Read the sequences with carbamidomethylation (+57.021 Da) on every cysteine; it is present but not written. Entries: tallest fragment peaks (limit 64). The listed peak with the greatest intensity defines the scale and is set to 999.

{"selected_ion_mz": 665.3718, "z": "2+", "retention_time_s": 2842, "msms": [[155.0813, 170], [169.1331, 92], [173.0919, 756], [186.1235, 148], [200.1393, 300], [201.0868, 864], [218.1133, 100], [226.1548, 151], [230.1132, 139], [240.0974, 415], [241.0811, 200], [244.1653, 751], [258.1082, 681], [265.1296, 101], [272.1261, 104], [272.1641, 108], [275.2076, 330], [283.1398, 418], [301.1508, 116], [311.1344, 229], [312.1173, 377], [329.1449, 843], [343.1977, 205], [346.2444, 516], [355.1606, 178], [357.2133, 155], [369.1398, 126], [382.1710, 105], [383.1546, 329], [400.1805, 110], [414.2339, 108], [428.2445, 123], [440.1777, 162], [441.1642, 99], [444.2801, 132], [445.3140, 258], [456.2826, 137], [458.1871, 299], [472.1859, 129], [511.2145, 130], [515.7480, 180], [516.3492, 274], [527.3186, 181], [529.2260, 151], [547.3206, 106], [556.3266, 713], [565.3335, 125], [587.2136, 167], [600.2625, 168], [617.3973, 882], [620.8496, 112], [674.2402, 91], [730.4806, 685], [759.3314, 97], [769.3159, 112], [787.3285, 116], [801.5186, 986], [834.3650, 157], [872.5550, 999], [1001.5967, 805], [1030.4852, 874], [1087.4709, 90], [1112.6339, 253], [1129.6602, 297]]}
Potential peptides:
1. AEQEAAITAVAKK (high, 99%)
Formula: C57H100N16O20
Theoretical neutral mass: 1328.7300 Da
Mass error: -0.7 ppm
Intensity explained: 70%
Bonds covered: 10 of 12
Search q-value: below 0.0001
Source protein: ATP synthase subunit delta (atpH, Q5LNN8)
Ions assigned: [(872.5550, "y9"), (801.5186, "y8"), (617.3973, "y6"), (201.0868, "b2"), (329.1449, "b3"), (1001.5967, "y10"), (173.0919, "a2"), (556.3266, "y11-18(2+)"), (730.4806, "y7"), (258.1082, "int(EQ)"), (346.2444, "y3"), (240.0974, "int(EQ-18)"), (312.1173, "b3-17"), (275.2076, "y2"), (200.1393, "int(AK)"), (458.1871, "b4"), (1129.6602, "y11"), (516.3492, "y5"), (445.3140, "y4"), (1112.6339, "y11-17"), (311.1344, "b3-18"), (343.1977, "int(TAVA)"), (600.2625, "b6"), (440.1777, "b4-18"), (357.2133, "int(AAIT)"), (529.2260, "b5"), (230.1132, "int(EQ-28)"), (511.2145, "b5-18"), (565.3335, "y11(2+)"), (301.1508, "a3"), (620.8496, "y12-18(2+)"), (400.1805, "int(QEAA)"), (272.1261, "int(EAA)"), (441.1642, "b4-17")]

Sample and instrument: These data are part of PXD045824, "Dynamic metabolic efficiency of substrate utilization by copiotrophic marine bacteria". Organisms in this study: Alteromonas macleodii and Ruegeria pomeroyi DSS-3. Sample details: strain: DSS-3; material: cells; medium: acetate. Peptides were generated by digestion with trypsin. Run on Orbitrap Fusion.